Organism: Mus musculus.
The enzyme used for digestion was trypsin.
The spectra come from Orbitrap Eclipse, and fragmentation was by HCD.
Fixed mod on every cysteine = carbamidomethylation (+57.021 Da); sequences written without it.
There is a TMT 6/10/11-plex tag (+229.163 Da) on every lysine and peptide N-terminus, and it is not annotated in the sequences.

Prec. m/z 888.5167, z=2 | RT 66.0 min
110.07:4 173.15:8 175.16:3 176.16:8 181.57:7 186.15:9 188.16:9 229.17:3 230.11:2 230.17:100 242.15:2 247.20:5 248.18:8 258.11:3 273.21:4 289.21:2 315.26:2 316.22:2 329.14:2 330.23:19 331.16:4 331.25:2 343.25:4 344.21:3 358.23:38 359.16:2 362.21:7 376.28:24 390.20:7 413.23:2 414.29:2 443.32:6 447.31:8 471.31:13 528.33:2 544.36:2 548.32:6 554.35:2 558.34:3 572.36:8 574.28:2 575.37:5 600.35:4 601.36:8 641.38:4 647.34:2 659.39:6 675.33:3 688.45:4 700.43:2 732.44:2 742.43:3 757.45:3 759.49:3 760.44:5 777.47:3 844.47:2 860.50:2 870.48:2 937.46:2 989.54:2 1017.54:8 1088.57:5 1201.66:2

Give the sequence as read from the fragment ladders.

The precursor's neutral mass is 1775.019 Da, given m/z 888.5167 and charge 2+.

Reading from the C-terminal end, the y series starts at water plus a proton (19.018):
y1 376.28: +357.26 = K(+229.16)
y2 447.31: +71.03 = A
y3 575.37: +128.06 = Q
y4 688.45: +113.08 = L/I
y5 759.49: +71.04 = A
The whole peptide (MH+) lies 1016.54 above the last y ion, matching a gap, left open

b series | from N-terminus | start H+ (1.007):
b1 358.23: +357.22 = Q with the terminal +229.16
b2 471.31: +113.08 = L/I
b3 572.36: +101.05 = T
b4 659.39: +87.03 = S
b5 760.44: +101.05 = T
b7 1017.54: +257.10 = a gap that could be A + W, or C(+57.02) + P, or E + Q
b8 1088.57: +71.03 = A
b9 1201.66: +113.09 = L/I
Between the last b ion and the whole peptide (MH+ - H2O): 556.36 = a gap, left open

Combined: QLTST<gap 257.10>ALQAK. These steps give only the mass of each gap. I and L are not distinguished.

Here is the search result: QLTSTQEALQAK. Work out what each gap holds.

- QE: calculated 257.101, observed 257.10
Calculated mass 1775.019 Da; observed 1775.019 Da.

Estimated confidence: 0.99
Explained peaks: tag ion at 230.17, QEA internal at 329.14, a1 at 330.23, b1 at 358.23, TQE internal at 359.16, y1 at 376.28, a2 at 443.32, y2 at 447.31, b2 at 471.31, a3 at 544.36, b3-H2O at 554.35, y3-NH3 at 558.34, b3 at 572.36, y3 at 575.37, b4-H2O at 641.38, b4 at 659.39, y4 at 688.45, a5 at 732.44, b5-H2O at 742.43, y5 at 759.49, b5 at 760.44, b6-H2O at 870.48, a7 at 989.54, b7 at 1017.54, b8 at 1088.57, b9 at 1201.66